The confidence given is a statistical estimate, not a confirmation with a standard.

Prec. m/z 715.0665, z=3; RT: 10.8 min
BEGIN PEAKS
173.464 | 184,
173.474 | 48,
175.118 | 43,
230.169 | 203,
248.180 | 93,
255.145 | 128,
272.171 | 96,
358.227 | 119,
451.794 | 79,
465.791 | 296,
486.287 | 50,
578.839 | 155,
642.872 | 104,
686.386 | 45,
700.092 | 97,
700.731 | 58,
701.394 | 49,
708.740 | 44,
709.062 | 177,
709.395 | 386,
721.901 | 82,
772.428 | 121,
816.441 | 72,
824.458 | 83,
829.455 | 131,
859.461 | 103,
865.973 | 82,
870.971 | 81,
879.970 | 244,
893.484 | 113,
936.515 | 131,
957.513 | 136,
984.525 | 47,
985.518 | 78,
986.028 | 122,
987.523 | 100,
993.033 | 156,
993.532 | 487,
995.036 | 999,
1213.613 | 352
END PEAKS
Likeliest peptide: [TMT6plex]-QQSK[TMT6plex]PEQSATSQIPR 99%
Mods: a TMT 6/10/11-plex tag on the N-terminus and a TMT 6/10/11-plex tag on K4; Molecular formula: C85[13C]8H157N25[15N]2O30; Calculated monoisotopic mass: 2142.1799 Da; Explained intensity: 54%; Cleavages seen: 10 of 14; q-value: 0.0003; Source protein: Methylenetetrahydrofolate reductase-like protein (CTHT_0065570, G0SG99); Protein positions: 586-600; Organism: Chaetomium thermophilum; Measured neutral mass: 2142.178 Da; Residues whose order the peaks leave open: S3-K4, P5-E6, T10-Q12
Ions assigned:
| m/z | ion |
|---|---|
| 175.118 | y1 |
| 272.171 | y2 |
| 701.394 | y6 |
| 772.428 | y7 |
| 859.461 | y8 |
| 987.523 | y9 |
| 1213.613 | y11 |
| 829.455 | y13^2 |
| 893.484 | y14^2 |
| 358.227 | b1 |
| 486.287 | b2 |
| 465.791 | b4^2 |
| 578.839 | b6^2 |
| 642.872 | b7^2 |
| 686.386 | b8^2 |
| 721.901 | b9^2 |
| 879.970 | b12^2 |
| 936.515 | b13^2 |
| 255.145 | y2-NH3 |
| 870.971 | b12-H2O^2 |
| 709.062 | precursor-H2O^3 |
| 709.395 | precursor-NH3^3 |
| 230.169 | cleaved tag |

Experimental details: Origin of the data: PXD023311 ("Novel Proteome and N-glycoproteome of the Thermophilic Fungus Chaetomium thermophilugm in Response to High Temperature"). Species sampled: Thermochaetoides thermophila. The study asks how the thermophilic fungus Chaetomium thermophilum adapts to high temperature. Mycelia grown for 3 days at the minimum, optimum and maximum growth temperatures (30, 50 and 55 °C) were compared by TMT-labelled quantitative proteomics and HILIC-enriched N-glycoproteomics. Recorded for this sample: strain: CGMCC 3.17990; material: mycelium; medium: CCM medium; time: 3 days growth; temperature: 30, 50 and 55 °C mixed in one TMT set; fraction: 7. Proteins were digested with trypsin. Run on Q Exactive Plus, fragmented with HCD.